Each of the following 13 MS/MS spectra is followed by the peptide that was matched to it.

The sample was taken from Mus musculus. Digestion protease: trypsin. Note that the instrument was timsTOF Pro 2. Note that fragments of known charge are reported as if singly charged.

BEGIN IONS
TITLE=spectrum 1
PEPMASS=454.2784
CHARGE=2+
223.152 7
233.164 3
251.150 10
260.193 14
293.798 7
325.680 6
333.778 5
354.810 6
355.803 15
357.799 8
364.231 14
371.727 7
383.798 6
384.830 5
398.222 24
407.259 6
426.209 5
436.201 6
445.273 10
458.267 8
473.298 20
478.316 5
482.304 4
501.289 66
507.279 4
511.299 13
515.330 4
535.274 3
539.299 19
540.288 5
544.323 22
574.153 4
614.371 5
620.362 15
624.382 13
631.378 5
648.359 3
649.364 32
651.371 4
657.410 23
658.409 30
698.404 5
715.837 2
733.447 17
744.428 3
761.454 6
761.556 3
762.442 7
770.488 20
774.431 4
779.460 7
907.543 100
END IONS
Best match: HLIHFLK (prob. 0.99)
Explained peaks: {"y2": 260.193, "y3": 407.259, "y4": 544.323, "y5": 657.410, "y6": 770.488, "b2": 251.150, "b3": 364.231, "b4": 501.289, "b5": 648.359, "b6": 761.454, "a2": 223.152, "a4": 473.298, "a5": 620.362, "a6": 733.447, "p-H2O++": 445.273, "p": 907.543, "int. LIHF": 511.299}

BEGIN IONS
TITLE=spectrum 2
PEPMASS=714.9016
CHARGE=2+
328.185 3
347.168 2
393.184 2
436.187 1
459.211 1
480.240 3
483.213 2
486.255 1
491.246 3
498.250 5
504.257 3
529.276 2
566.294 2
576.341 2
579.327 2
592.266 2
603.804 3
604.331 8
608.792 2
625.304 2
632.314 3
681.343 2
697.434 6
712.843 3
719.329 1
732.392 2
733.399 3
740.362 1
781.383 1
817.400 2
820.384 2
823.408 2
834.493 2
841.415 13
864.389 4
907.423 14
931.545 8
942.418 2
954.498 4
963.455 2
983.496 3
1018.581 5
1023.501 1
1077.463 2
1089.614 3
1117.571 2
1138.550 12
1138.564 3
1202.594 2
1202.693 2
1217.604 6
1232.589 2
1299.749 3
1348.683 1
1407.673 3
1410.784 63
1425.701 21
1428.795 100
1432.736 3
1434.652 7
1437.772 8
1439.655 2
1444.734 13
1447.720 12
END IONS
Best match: EPLASPHPAQLLR (prob. 0.90)
Explained peaks: {"y6": 697.434, "y7": 834.493, "y8": 931.545, "y9": 1018.581, "y10": 1089.614, "y11": 1202.693, "y12": 1299.749, "b5": 498.250, "b5-H2O": 480.240, "p": 1428.795}

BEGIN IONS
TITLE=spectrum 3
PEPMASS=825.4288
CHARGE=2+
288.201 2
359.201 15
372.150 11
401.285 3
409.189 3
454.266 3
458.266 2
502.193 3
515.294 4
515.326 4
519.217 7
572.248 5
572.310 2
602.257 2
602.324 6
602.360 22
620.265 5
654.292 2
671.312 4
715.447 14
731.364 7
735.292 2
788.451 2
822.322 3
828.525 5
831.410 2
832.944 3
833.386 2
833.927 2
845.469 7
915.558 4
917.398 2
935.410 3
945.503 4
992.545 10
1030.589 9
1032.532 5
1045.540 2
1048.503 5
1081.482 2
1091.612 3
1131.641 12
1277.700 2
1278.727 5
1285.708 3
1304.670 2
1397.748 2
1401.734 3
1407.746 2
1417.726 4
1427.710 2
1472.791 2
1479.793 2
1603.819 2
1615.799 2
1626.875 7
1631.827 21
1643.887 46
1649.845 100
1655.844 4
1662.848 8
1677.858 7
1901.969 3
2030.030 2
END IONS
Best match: NGAEFTDSLISNLLR (prob. 0.99)
Explained peaks: {"y2": 288.201, "y3": 401.285, "y4": 515.326, "y5": 602.360, "y6": 715.447, "y7": 828.525, "y8": 915.558, "y9": 1030.589, "y10": 1131.641, "y12": 1407.746, "b4": 372.150, "b5": 519.217, "b6": 620.265, "b7": 735.292, "b8": 822.322, "b9": 935.410, "b10": 1048.503, "b5-NH3": 502.193, "b6-H2O": 602.257, "b9-H2O": 917.398, "p": 1649.845}

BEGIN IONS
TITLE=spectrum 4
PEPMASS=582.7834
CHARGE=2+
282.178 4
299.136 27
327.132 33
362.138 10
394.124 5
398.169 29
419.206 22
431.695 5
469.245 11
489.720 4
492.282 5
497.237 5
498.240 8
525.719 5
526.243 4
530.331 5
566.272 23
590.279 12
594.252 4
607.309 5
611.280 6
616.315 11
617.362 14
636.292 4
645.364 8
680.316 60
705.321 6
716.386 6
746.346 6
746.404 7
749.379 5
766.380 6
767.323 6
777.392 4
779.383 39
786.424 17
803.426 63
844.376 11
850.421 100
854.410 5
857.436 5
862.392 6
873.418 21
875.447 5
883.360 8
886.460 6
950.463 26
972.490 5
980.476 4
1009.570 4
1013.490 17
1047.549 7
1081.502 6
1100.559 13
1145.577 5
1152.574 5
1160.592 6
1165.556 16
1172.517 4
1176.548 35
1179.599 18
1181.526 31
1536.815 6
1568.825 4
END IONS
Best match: DVM[Oxidation]PVDFTPK (prob. 0.90)
Explained peaks: {"y4": 492.282, "y5": 607.309, "y7": 803.426, "y8": 950.463, "b3": 362.138, "y5-NH3": 590.279, "y8-CH4SO": 886.460}

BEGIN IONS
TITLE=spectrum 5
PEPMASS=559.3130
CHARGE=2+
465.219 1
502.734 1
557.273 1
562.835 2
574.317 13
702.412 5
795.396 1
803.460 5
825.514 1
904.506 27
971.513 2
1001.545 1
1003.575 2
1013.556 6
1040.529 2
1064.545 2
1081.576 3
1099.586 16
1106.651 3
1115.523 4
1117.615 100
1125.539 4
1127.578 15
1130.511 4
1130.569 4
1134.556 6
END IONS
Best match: NVTTKPSATAK (prob. 0.99)
Explained peaks: {"y6": 574.317, "y7": 702.412, "y8": 803.460, "y9": 904.506, "y10": 1003.575, "b10": 971.513, "p": 1117.615}

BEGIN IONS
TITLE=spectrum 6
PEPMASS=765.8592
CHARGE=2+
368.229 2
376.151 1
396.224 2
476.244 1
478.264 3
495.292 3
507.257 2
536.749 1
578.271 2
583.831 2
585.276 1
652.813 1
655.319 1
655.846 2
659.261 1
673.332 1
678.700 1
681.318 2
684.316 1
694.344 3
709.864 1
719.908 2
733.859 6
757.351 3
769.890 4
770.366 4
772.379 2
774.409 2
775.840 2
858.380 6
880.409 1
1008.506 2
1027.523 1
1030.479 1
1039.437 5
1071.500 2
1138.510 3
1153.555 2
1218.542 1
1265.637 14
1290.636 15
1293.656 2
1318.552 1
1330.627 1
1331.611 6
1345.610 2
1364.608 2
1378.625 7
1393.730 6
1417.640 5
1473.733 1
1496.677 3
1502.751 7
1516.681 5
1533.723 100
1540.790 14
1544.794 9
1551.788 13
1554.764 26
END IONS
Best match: AQIM[Oxidation]NVSWSADHR (prob. 0.90)
Explained peaks: {"y5": 585.276, "y7": 858.380, "y9": 1071.500, "y10": 1218.542, "y11": 1331.611, "b6": 673.332, "b4-CH4SO": 396.224, "b6-H2O": 655.319, "p-CH4SO++": 733.859, "p-NH3++": 757.351}

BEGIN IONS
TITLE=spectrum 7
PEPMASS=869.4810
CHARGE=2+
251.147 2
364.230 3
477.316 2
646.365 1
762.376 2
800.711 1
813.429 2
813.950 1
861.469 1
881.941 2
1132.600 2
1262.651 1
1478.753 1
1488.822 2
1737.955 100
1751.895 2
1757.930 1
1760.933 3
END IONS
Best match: IHLLELEKVNELC[Carbamidomethyl]K (prob. 0.90)
Explained peaks: {"y6": 762.376, "y9": 1132.600, "b2": 251.147, "b3": 364.230, "b4": 477.316, "p": 1737.955}

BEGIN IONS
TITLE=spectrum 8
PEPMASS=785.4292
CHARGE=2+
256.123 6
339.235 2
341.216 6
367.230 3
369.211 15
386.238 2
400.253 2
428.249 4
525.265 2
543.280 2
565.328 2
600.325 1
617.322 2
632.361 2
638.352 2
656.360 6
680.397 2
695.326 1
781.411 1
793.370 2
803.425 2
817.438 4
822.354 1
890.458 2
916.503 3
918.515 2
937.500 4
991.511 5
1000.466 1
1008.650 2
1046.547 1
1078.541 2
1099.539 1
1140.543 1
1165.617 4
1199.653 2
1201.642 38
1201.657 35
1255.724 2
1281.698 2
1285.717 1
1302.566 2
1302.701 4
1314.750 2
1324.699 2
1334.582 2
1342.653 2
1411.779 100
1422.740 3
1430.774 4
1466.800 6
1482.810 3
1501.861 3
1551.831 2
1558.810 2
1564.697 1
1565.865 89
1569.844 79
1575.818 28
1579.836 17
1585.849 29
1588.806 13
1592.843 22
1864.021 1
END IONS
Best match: SAPLPLTVEEFAPAK (prob. 0.99)
Explained peaks: {"y4": 386.238, "y8": 890.458, "y9": 991.511, "y11": 1201.642, "y13": 1411.779, "y14": 1482.810, "b4": 369.211, "b7": 680.397, "a4": 341.216, "p": 1569.844}

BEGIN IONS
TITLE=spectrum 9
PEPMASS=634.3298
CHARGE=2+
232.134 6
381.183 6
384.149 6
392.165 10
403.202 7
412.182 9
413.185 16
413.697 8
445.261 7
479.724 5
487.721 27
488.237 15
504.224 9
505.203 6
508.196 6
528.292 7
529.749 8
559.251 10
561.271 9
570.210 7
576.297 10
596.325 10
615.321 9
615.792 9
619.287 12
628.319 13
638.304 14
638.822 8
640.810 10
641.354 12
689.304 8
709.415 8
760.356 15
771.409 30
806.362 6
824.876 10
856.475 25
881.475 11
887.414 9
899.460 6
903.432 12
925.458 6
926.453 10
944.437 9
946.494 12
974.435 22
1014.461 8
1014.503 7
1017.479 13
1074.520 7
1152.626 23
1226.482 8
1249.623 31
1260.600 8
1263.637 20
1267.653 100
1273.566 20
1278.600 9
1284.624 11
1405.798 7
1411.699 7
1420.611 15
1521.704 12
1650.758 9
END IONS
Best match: DPAQFLQVHGR (prob. 0.90)
Explained peaks: {"y5": 596.325, "y6": 709.415, "y7": 856.475, "y9++": 528.292, "y10": 1152.626, "b4": 412.182, "b5": 559.251, "b8": 899.460, "p": 1267.653}

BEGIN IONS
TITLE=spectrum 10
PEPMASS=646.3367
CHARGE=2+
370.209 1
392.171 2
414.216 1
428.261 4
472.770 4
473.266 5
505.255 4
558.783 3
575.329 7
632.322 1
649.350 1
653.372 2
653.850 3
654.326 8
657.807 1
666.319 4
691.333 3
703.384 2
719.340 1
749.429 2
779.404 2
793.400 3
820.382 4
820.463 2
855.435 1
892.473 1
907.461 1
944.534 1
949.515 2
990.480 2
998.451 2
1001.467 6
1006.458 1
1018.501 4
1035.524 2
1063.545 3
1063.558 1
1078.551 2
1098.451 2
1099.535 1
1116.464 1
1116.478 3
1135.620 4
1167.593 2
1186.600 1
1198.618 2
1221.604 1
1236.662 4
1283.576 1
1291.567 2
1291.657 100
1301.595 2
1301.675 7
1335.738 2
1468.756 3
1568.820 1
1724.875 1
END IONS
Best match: DINEAFKELGR (prob. 0.90)
Explained peaks: {"y6": 749.429, "y7": 820.463, "y8": 949.515, "y9": 1063.558, "b10-H2O": 1099.535, "p": 1291.657}

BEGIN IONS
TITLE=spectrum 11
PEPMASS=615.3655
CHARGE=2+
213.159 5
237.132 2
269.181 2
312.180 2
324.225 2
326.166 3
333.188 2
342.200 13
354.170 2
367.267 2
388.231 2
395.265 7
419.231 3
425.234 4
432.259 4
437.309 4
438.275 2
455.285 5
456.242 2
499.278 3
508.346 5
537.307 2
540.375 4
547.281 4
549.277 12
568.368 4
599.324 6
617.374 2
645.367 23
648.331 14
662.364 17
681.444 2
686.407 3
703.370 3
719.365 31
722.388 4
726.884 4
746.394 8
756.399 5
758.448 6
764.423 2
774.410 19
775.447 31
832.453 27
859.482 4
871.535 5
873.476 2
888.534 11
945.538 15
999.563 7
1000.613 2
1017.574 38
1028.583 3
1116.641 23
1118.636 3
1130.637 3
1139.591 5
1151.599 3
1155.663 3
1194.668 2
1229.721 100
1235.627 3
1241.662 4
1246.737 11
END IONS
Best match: IVEILLMKDR (prob. 0.99)
Explained peaks: {"y4": 549.277, "y5": 662.364, "y6": 775.447, "y6++": 388.231, "y7": 888.534, "y8": 1017.574, "y9": 1116.641, "b2": 213.159, "b3": 342.200, "b4": 455.285, "b5": 568.368, "b6": 681.444, "y8-H2O": 999.563, "a5": 540.375, "p": 1229.721}

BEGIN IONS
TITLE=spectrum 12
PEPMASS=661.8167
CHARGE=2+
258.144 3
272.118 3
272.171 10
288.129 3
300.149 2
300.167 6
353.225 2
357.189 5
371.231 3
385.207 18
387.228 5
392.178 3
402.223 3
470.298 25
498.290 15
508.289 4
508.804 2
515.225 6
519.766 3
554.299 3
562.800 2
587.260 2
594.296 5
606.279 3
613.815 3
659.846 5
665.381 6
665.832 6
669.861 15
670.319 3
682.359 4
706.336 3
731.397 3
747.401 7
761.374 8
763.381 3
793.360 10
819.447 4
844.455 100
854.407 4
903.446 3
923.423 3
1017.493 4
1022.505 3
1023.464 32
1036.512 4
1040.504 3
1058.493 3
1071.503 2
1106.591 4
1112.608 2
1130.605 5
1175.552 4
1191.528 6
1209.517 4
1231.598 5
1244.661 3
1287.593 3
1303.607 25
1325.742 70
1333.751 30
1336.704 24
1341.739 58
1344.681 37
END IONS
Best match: IWTESSTDDLR (prob. 0.90)
Explained peaks: {"y6": 706.336, "y7": 793.360, "y9": 1023.464, "y10": 1209.517, "b2": 300.167, "y10-H2O": 1191.528, "a2": 272.171}

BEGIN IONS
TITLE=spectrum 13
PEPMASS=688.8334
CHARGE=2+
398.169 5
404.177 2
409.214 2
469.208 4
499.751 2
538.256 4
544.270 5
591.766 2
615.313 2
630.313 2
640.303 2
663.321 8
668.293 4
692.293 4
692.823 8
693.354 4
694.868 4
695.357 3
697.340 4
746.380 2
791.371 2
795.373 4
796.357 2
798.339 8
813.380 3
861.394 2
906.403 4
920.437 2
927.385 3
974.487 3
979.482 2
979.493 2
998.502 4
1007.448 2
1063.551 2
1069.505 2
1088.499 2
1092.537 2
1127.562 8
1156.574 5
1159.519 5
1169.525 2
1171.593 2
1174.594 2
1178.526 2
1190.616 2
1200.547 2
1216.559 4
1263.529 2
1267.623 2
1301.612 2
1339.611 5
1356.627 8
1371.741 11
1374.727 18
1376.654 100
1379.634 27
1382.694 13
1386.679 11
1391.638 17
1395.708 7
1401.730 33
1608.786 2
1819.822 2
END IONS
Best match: SYFAINHNPDAK (prob. 0.90)
Explained peaks: {"y5": 544.270, "y7": 795.373, "y9": 979.493, "b3": 398.169, "b4": 469.208, "b10": 1159.519, "y6-H2O": 663.321, "p": 1376.654}